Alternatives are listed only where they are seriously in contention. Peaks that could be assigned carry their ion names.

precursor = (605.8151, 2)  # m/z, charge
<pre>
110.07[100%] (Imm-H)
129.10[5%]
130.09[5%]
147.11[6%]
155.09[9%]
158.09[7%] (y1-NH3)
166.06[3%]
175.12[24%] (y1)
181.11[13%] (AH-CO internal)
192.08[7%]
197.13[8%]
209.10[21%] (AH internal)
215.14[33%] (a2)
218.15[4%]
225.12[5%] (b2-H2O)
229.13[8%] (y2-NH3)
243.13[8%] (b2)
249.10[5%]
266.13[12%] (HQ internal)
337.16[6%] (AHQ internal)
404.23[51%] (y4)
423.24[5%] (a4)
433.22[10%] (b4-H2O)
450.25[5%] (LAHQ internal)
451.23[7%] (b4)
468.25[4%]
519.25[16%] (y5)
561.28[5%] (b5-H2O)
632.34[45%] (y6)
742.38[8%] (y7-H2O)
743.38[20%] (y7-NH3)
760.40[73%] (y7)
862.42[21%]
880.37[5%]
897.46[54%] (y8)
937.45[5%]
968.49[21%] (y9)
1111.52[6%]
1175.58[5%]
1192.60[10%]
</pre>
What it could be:
1. ELAHQLDSAAR (99%)
PTMs: none
Chemical formula: C50H83N17O18
Theoretical neutral mass: 1209.6102 Da
Precursor error: +4.5 ppm
Neutral mass: 1209.616 Da

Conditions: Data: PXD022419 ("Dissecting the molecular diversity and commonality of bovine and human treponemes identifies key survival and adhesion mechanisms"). The sample: organism: Treponema sp. T19; material: cell pellet. Digested with trypsin. Measured on Q Exactive.